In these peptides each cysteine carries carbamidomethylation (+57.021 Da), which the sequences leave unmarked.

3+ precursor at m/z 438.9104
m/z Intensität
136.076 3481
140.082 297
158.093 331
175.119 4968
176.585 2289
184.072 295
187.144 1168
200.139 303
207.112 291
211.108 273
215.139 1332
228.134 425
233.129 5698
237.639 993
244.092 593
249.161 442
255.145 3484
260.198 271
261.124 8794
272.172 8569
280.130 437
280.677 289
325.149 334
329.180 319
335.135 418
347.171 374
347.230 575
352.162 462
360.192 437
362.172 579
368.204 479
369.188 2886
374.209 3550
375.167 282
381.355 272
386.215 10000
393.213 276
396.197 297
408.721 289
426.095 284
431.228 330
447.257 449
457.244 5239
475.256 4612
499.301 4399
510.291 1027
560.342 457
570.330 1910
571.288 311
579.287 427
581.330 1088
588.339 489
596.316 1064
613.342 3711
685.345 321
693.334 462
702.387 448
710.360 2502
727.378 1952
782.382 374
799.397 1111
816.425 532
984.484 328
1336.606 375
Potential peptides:
- PYITINNLNPR - near certain, 99%
Formula: C59H95N17O17 | Calculated monoisotopic mass: 1313.7092 Da | Precursor mass error: +0.1 ppm | Intensity explained: 83% | Precursor neutral mass: 1313.709 Da | Residues the ladder does not order: P1-Y2
Matched peaks: 175.119 is y1, 272.172 is y2, 386.215 is y3, 499.301 is y4, 613.342 is y5, 727.378 is y6, 261.124 is b2, 374.209 is b3, 475.256 is b4, 588.339 is b5, 702.387 is b6, 816.425 is b7, 158.093 is y1-NH3, 255.145 is y2-NH3, 368.204 is y3-H2O, 369.188 is y3-NH3, 596.316 is y5-NH3, 710.360 is y6-NH3, 457.244 is b4-H2O, 570.330 is b5-H2O, 799.397 is b7-NH3, 233.129 is a2, 560.342 is a5, 187.144 is int. IT-CO, 200.139 is int. IN-CO, 215.139 is int. IT, 228.134 is int. IN, 329.180 is int. TIN, 136.076 is imm(Y)

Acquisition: The sample was prepared from Homo sapiens. Proteolysis: trypsin. The data were collected using HCD fragmentation.